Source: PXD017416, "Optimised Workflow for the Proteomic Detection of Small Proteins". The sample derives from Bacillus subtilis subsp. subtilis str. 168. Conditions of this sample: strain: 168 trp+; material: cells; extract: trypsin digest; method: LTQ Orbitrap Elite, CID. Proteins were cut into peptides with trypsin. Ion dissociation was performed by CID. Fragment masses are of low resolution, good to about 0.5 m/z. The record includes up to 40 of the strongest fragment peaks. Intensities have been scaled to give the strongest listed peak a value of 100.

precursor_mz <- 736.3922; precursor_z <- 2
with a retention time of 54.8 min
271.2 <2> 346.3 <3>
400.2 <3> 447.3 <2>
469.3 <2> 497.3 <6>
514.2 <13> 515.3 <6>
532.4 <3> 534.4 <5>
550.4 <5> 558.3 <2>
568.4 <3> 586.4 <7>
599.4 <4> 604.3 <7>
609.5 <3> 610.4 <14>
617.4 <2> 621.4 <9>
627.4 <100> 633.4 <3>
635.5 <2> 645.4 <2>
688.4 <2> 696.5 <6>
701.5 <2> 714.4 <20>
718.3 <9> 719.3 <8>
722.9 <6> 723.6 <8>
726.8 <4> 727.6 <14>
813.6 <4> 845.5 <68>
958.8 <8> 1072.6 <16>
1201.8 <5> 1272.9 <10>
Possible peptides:
- (cam)-AAAENIIPTSTGAAK | moderate
Precursor neutral mass: 1470.770 Da
Fragment matches:
mz,ion
346.3,y4
447.3,y5 +T
534.4,y6 +S
845.5,y9 +IPT
958.8,y10 +I
1072.6,y11 +N
1201.8,y12 +E
1272.9,y13 +A
400.2,b4
514.2,b5 +N
627.4,b6 +I
617.4,y7-H2O
714.4,y8-H2O
497.3,b5-NH3
609.5,b6-H2O
610.4,b6-NH3
599.4,a6
727.6,precursor-H2O^2+